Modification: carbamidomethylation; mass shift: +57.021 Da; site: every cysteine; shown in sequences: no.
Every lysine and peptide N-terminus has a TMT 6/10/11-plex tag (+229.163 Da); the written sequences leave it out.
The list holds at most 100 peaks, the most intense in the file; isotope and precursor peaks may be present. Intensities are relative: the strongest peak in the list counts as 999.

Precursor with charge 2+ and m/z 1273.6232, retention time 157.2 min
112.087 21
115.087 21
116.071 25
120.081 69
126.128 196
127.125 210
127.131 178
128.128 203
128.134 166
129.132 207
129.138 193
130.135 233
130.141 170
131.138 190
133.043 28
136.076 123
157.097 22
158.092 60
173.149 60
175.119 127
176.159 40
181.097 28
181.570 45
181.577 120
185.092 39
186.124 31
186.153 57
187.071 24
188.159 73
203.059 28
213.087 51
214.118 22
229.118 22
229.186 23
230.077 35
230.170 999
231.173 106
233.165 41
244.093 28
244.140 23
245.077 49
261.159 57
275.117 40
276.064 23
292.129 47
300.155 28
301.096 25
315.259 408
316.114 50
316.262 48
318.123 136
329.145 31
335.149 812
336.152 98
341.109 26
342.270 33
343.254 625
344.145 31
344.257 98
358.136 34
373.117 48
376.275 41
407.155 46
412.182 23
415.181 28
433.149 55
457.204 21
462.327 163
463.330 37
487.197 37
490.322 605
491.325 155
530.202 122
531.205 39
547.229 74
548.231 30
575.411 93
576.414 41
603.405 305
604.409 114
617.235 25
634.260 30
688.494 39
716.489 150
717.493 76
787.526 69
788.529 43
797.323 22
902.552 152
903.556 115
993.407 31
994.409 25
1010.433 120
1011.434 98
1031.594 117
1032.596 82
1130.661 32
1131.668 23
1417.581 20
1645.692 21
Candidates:
#1 LFLLADEVYQDNVYSPDCR, 99%
Modifications: only the fixed ones
Monoisotopic mass: 2545.2362 Da
Protein match: Alanine aminotransferase 2 (Gpt2, Q8BGT5)
Protein positions: 293-311
Organism: Mus musculus
Neutral mass: 2545.232 Da
What each peak is: 112.09 imm R-NH3 | 120.08 imm F | 126.13 reporter ion | 127.13 reporter ion | 127.13 reporter ion | 128.13 reporter ion | 128.13 reporter ion | 129.13 reporter ion | 129.14 reporter ion | 130.14 reporter ion | 130.14 reporter ion | 131.14 reporter ion | 133.04 imm C(cam) | 136.08 imm Y | 157.10 SP-CO internal | 158.09 y1-NH3 | 175.12 y1 | 185.09 SP internal | 186.12 NV-CO internal | 187.07 AD internal | 213.09 PD internal | 214.12 NV internal | 229.12 EV internal | 230.08 DN internal | 230.17 whole tag | 231.17 whole tag iso1 | 233.17 FL-CO internal | 244.09 QD internal | 245.08 DE internal | 261.16 FL internal | 276.06 DC internal | 292.13 YQ internal | 300.16 LAD internal | 315.26 a1 | 316.11 ADE internal | 316.26 a1 iso1 | 318.12 y2-NH3 | 329.15 DNV internal | 335.15 y2 | 336.15 y2 iso1 | 343.25 b1 | 344.15 DEV internal | 344.26 b1 iso1 | 358.14 QDN internal | 373.12 PDC internal | 407.16 YQD internal | 415.18 ADEV internal | 433.15 y3-NH3 | 457.20 QDNV internal | 462.33 a2 | 463.33 a2 iso1 | 490.32 b2 | 491.33 b2 iso1 | 530.20 y4-NH3 | 531.21 y4-NH3 iso1 | 547.23 y4 | 548.23 y4 iso1 | 575.41 a3 | 576.41 a3 iso1 | 603.41 b3 | 604.41 b3 iso1 | 617.24 y5-NH3 | 634.26 y5 | 688.49 a4 | 716.49 b4 | 717.49 b4 iso1 | 787.53 b5 | 788.53 b5 iso1 | 797.32 y6 | 902.55 b6 | 903.56 b6 iso1 | 993.41 y8-NH3 | 994.41 y8-NH3 iso1 | 1010.43 y8 | 1011.43 y8 iso1 | 1031.59 b7 | 1032.60 b7 iso1 | 1130.66 b8 | 1131.67 b8 iso1

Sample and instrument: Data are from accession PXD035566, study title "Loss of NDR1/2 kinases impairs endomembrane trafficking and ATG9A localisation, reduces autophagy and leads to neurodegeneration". The sample was obtained from Mus musculus. Protein cleavage by trypsin. The mass spectrometer used was Orbitrap Eclipse, with HCD as the fragmentation method.